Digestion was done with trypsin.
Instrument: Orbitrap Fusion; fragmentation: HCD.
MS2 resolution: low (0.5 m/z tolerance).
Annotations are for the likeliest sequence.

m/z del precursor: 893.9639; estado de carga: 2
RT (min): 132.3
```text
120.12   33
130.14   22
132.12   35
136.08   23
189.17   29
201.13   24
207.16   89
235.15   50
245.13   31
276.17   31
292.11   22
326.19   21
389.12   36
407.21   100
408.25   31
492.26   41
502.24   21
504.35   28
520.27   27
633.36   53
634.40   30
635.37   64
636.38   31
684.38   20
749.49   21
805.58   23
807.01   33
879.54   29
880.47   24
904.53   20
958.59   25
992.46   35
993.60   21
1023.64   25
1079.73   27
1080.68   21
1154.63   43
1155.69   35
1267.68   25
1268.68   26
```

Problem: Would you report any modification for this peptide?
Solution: No, none to report.

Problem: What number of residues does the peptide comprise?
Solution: Peptide length = 17 residues.

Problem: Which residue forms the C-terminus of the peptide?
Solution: L/I, that is, leucine or isoleucine.

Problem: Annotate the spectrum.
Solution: 120.12 (Imm-F), 132.12 (y1), 189.17 (y2), 207.16 (a2), 235.15 (b2), 276.17 (y3), 292.11 (b3), 389.12 (b4-18 or y4), 407.21 (b4), 408.25 (b4+i), 492.26 (a5), 502.24 (b5-18), 520.27 (b5), 633.36 (y6), 958.59 (y9), 1023.64 (b10), 1154.63 (b11), 1155.69 (b11+i), 1267.68 (y12)

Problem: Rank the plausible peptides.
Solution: SFGDIPLVHGMPFISGI
ID confidence: high
Other candidates: none in contention

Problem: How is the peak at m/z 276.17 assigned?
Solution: m/z 276.17 is due to y3, that is, the last 3 residues (SGI), charge 1+.

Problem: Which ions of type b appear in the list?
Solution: b2, b3, b4, b5, b10 and b11.

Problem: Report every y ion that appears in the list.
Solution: y1, y2, y3, y6, y9 and y12.

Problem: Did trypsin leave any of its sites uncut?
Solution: Count: 0.